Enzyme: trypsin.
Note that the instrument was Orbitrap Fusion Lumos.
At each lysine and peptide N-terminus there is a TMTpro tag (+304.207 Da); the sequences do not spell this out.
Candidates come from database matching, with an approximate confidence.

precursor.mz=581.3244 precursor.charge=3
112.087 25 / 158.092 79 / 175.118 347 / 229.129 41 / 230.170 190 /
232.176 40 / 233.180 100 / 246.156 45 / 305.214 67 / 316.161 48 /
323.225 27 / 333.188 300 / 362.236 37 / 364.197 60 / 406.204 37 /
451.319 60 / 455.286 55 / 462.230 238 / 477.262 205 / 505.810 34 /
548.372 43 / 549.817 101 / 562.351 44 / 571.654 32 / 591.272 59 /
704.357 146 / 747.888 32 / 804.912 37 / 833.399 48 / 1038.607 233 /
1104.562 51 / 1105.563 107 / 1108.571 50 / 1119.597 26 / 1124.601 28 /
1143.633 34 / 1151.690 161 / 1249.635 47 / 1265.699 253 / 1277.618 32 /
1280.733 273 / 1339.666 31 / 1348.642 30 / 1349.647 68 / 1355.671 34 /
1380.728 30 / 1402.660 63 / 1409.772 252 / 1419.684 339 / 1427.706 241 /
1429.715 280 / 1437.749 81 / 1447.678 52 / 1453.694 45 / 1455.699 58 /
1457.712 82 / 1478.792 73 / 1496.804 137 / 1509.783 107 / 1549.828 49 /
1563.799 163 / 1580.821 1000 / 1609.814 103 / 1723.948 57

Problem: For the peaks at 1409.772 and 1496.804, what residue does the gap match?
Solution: Delta = 87.032; match: serine (S) (residue mass 87.032).

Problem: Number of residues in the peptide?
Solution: The peptide has 10 residues.

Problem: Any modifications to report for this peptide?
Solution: No modifications to list.

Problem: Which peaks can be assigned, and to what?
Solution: 112.087 -> imm R-NH3, 158.092 -> y1-NH3, 175.118 -> y1, 229.129 -> y2-NH3, 246.156 -> y2, 305.214 -> tag ion, 316.161 -> y3-NH3, 333.188 -> y3, 362.236 -> b1, 455.286 -> b3^2+, 462.230 -> y4, 477.262 -> b2, 562.351 -> int(KE), 591.272 -> y5, 704.357 -> y6, 833.399 -> y7, 1038.607 -> b4, 1151.690 -> b5, 1265.699 -> y8, 1280.733 -> b6, 1380.728 -> y9, 1409.772 -> b7, 1478.792 -> b8-H2O, 1496.804 -> b8, 1549.828 -> b9-H2O

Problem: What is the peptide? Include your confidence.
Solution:
* GDKEIEESAR (0.99)

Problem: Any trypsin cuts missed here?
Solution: Yes, 1; the enzyme did not cut after K3.